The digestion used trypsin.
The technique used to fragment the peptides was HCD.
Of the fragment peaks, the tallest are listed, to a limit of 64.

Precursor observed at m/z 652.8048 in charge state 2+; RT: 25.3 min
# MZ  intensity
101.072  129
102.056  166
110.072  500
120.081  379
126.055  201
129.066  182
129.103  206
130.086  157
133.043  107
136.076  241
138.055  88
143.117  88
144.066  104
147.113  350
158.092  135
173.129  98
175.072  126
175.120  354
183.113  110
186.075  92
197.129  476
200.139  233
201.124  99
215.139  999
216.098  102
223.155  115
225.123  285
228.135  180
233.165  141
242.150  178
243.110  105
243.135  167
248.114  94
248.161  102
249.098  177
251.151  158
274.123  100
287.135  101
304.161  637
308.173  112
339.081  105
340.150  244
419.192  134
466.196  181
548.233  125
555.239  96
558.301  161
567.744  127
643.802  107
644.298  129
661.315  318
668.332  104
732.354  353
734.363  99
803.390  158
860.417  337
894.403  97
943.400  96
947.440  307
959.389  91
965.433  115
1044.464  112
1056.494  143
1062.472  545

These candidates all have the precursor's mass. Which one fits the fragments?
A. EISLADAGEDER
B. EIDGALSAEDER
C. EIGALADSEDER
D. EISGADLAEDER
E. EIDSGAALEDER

Option E.

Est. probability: 99%
Assignments:
- a2, 215.14
- y2, 304.16
- y10, 1062.47
- y1, 175.12
- y6, 732.35
- y8, 860.42
- y5, 661.32
- y9, 947.44
- b2-H2O, 225.12
- b3-H2O, 340.15
- internal GA, 129.07
- b2, 243.14
- a1, 102.06
- y7, 803.39
- y1-NH3, 158.09
- y3, 419.19
- b7, 644.30
- internal GA-CO, 101.07
- y4, 548.23
- y10-H2O, 1044.46
- parent-H2O++, 643.80
- internal SGA, 216.10
- y2-NH3, 287.14
- b6-H2O, 555.24